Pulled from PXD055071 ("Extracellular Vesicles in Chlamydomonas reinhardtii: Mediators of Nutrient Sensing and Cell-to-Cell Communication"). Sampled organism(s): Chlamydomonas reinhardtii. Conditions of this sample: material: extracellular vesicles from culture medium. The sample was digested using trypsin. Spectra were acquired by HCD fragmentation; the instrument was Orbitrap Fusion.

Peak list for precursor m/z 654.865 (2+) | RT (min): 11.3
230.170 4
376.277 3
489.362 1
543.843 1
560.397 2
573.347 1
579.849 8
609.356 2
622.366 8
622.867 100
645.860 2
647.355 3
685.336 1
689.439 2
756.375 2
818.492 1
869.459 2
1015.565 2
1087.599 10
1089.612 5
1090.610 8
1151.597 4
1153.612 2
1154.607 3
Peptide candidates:
  (tmt)-GGM(ox)EEALK(tmt) (prob. 0.90)
PTMs: a TMT 6/10/11-plex tag on the N-terminus, oxidation on M3 and a TMT 6/10/11-plex tag on K8; Molecular formula: C50[13C]8H99N11[15N]2O18S; Source protein: BRO1 domain-containing protein (CHLRE_01g004350v5, A0A2K3E4X9); Organism: Chlamydomonas reinhardtii; Observed mass: 1307.715 Da
Fragment ions: 376.277 is y1; 489.362 is y2; 560.397 is y3; 689.439 is y4; 818.492 is y5; 685.336 is b5-CH4SO; 756.375 is b6-CH4SO; 869.459 is b7-CH4SO; 622.867 is parent-CH4SO++; 645.860 is parent-H2O++; 230.170 is intact tag